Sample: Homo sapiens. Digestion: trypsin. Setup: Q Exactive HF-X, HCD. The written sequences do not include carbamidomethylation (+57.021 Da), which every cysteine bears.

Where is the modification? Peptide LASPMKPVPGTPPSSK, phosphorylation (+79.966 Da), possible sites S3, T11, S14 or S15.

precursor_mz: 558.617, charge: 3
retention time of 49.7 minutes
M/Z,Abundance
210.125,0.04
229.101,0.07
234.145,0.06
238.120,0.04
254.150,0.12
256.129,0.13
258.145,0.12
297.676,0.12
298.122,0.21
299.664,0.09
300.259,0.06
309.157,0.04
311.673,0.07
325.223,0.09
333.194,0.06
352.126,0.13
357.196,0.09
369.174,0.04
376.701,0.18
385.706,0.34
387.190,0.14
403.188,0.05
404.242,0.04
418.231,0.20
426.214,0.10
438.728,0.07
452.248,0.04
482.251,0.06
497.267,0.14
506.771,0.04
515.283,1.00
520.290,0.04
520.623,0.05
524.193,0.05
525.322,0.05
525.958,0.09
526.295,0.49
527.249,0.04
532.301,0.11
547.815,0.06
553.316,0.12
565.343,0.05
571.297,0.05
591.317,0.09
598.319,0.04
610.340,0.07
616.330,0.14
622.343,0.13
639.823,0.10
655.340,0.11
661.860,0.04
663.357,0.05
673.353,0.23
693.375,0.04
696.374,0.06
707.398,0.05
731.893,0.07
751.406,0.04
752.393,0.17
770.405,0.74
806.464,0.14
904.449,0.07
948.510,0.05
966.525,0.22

The modification is assigned to S3: LAS[+79.9663]PMKPVPGTPPSSK. The evidence from y8^2 at 385.706, y7 at 673.353 and y8 at 770.405 fits S3 and not T11. S3 accounts for y8^2 at 385.706, y5 at 515.283 and y8 at 770.405, which S14 cannot do. y8^2 at 385.706, y5 at 515.283 and y8 at 770.405: consistent with S3, not with S15.

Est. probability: 0.99
Peak assignments: 229.101 internal PM, 234.145 y2, 238.120 internal PGT-H2O, 254.150 b3-H3PO4, 256.129 internal PGT, 258.145 y5^2, 299.664 y6-H2O^2, 325.223 internal KPV, 352.126 b3, 357.196 internal PMK, 369.174 internal PPSS, 376.701 y8-H2O^2, 385.706 y8^2, 403.188 b7^2, 418.231 y4, 452.248 internal PVPGT, 497.267 y5-H2O, 515.283 y5, 524.193 internal S[+79.9663]PMK, 525.958 precursor-H3PO4^3, 547.815 y11^2, 553.316 internal PMKPV, 598.319 y6-H2O, 610.340 b6-H3PO4, 616.330 y6, 655.340 y7-H2O, 661.860 y13^2, 673.353 y7, 696.374 y14-H3PO4^2, 707.398 b7-H3PO4, 731.893 y15-H3PO4^2, 752.393 y8-H2O, 770.405 y8, 806.464 b8-H3PO4, 948.510 y10-H2O, 966.525 y10